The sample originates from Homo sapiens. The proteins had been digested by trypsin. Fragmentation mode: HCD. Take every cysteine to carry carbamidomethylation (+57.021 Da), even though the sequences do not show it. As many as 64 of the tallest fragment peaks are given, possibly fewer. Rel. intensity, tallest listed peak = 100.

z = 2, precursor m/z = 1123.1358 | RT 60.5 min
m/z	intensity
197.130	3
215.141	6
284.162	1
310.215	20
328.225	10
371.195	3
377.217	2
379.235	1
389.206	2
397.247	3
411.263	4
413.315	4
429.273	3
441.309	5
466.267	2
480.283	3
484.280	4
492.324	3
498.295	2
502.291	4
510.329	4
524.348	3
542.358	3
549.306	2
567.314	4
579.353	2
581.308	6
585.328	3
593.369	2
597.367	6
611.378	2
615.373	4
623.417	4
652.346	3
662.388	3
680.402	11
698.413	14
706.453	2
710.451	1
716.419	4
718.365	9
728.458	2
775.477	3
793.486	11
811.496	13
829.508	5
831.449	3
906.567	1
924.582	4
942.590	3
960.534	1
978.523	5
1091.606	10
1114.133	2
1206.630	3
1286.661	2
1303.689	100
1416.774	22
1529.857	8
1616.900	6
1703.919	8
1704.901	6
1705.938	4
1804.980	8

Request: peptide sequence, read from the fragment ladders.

The precursor's neutral mass is 2244.257 Da, given m/z 1123.1358 and charge 2+.

The y ions, taken from the C-terminus, build up from water plus a proton (19.018):
y(n) 377.217: +358.199 = residues left unassigned
y(n) 581.308: +204.091 = tentatively F + G, order unknown
y(n) 718.365: +137.057 = H
y(n) 831.449: +113.084 = L/I
y(n) 978.523: +147.074 = F
y(n) 1091.606: +113.083 = L/I
y(n) 1206.630: +115.024 = D
y(n) 1303.689: +97.059 = P
y(n) 1416.774: +113.085 = L/I
y(n) 1529.857: +113.083 = L/I
y(n) 1616.900: +87.043 = S
y(n) 1703.919: +87.019 = S
y(n) 1804.980: +101.061 = T
Subtract the last y ion from the whole peptide (MH+): 440.28 = residues left unassigned

Take a proton (1.007) as the start and read the b series from the N-terminus:
b2 215.141: +214.134 = tentatively L/I + T, order unknown
b3 328.225: +113.084 = L/I
b4 441.309: +113.084 = L/I
b5 542.358: +101.049 = T
b7 716.419: +174.061 = a gap consistent with S + S
b8 829.508: +113.089 = L/I
b9 942.590: +113.082 = L/I

So far the sequence reads <214.134>LLTSSLLPDLFLH<204.091><358.199>, with masses in place of the unread parts. L stands for leucine or isoleucine, which have the same mass.

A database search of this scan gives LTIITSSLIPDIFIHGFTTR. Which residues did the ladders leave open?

The gap of 214.134 is LT, calculated 214.132.
The gap of 204.091 is GF, calculated 204.090.
The gap of 358.199 is TTR, calculated 358.196.
The whole peptide comes to 2244.252 Da, against 2244.257 measured.

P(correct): 0.99
What each peak is: 197.130 -> b(2)-H2O, 215.141 -> b(2), 310.215 -> b(3)-H2O, 328.225 -> b(3), 377.217 -> y(3), 389.206 -> int ITSS, 411.263 -> int SLIP, 413.315 -> a(4), 429.273 -> int TIIT, 441.309 -> b(4), 524.348 -> b(5)-H2O, 542.358 -> b(5), 581.308 -> y(5), 611.378 -> b(6)-H2O, 652.346 -> y(11)^2+, 698.413 -> b(7)-H2O, 716.419 -> b(7), 718.365 -> y(6), 811.496 -> b(8)-H2O, 829.508 -> b(8), 831.449 -> y(7), 924.582 -> b(9)-H2O, 942.590 -> b(9), 978.523 -> y(8), 1091.606 -> y(9), 1114.133 -> p-H2O^2+, 1206.630 -> y(10), 1286.661 -> y(11)-NH3, 1303.689 -> y(11), 1416.774 -> y(12), 1529.857 -> y(13), 1616.900 -> y(14), 1703.919 -> y(15), 1804.980 -> y(16)